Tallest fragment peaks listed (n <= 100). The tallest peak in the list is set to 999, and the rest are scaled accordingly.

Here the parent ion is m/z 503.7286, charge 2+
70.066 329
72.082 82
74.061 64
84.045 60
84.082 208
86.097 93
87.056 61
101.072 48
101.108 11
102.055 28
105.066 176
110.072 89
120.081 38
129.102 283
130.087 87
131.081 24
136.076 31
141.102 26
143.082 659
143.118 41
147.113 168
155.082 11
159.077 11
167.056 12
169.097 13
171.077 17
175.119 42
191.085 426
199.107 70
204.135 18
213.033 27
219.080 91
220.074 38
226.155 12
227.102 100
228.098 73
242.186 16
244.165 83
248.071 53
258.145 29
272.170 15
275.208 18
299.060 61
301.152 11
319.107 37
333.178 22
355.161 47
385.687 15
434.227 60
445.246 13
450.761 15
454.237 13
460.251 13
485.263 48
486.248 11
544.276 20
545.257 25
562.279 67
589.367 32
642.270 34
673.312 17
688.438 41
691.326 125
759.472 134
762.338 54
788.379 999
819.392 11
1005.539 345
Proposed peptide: SMPEQTGEK - almost certain
Chemical formula: C40H67N11O17S; Calculated mass: 1005.4437 Da; Mass error: -1.1 ppm; Intensity explained: 57%; Bonds covered: 6 of 8; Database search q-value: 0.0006; Protein's organism: Mus musculus; Observed mass: 1005.443 Da; Stretches of unproven order: S1-M2, G7-E8
Peaks accounted for:
imm. P 70.066
imm. T 74.061
imm. E-H2O 84.045
imm. K-NH3 84.082
imm. Q 101.072
imm. K 101.108
imm. E 102.055
y1-H2O+ 129.102
y1-NH3+ 130.087
TG-CO internal 131.081
y1+ 147.113
TG internal 159.077
a2+ 191.085
PE-CO internal 199.107
b2+ 219.080
PE internal 227.102
y2-H2O+ 258.145
y3+ 333.178
PEQ internal 355.161
y7-H2O++ 385.687
y4+ 434.227
y5-H2O+ 544.276
y5-NH3+ 545.257
y5+ 562.279
PEQTGE internal 642.270
y6-H2O+ 673.312
y6+ 691.326
y7+ 788.379

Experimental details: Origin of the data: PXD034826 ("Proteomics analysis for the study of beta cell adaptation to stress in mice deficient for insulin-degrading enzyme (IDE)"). Sample origin: Mus musculus. Conditions of this sample: strain: NOD; material: pancreatic islets. The proteins underwent trypsin digestion. Note that the instrument was timsTOF. Charge deconvolution was applied to those fragments whose charge was readable.